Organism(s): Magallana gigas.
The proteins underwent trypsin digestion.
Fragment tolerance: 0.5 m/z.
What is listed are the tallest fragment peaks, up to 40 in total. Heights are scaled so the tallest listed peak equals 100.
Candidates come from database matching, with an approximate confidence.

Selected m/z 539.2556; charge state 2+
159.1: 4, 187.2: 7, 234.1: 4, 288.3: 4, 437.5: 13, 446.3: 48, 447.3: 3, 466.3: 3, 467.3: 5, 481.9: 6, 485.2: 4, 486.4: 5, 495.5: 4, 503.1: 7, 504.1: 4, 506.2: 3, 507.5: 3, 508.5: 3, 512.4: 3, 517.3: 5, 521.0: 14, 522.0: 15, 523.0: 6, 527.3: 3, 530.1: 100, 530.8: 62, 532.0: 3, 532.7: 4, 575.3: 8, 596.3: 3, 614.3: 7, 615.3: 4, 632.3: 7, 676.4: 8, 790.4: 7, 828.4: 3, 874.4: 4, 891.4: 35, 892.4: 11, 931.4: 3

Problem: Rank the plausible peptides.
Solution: {"SVTNTEPDSK": "99%"}

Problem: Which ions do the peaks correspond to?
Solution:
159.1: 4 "a2", 187.2: 7 "b2", 234.1: 4 "y2", 288.3: 4 "?", 437.5: 13 "y8-H2O^2+", 446.3: 48 "y4", 447.3: 3 "y4 isotope", 466.3: 3 "?", 467.3: 5 "?", 481.9: 6 "?", 485.2: 4 "b5-H2O", 486.4: 5 "?", 495.5: 4 "?", 503.1: 7 "?", 504.1: 4 "?", 506.2: 3 "?", 507.5: 3 "?", 508.5: 3 "?", 512.4: 3 "?", 517.3: 5 "?", 521.0: 14 "?", 522.0: 15 "?", 523.0: 6 "?", 527.3: 3 "?", 530.1: 100 "precursor-H2O^2+", 530.8: 62 "?", 532.0: 3 "?", 532.7: 4 "?", 575.3: 8 "y5", 596.3: 3 "?", 614.3: 7 "b6-H2O", 615.3: 4 "?", 632.3: 7 "b6", 676.4: 8 "y6", 790.4: 7 "y7", 828.4: 3 "?", 874.4: 4 "y8-NH3", 891.4: 35 "y8", 892.4: 11 "y8 isotope", 931.4: 3 "b9"